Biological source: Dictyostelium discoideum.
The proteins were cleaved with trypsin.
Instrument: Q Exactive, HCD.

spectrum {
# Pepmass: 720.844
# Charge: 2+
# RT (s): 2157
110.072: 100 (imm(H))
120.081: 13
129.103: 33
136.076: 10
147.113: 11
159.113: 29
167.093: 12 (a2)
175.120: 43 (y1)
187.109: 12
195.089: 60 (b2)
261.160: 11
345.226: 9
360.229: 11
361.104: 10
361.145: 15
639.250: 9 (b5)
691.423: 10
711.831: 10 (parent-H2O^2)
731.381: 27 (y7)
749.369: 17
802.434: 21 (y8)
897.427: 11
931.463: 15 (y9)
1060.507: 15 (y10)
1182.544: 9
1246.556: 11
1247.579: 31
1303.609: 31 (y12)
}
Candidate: HGWEEAPSGMLAR, probability 0.99
Modifications: none
Molecular formula: C62H93N19O19S
Theoretical neutral mass: 1439.6616 Da
Matched intensity: 58%
Order not shown by the fragments: P7-A12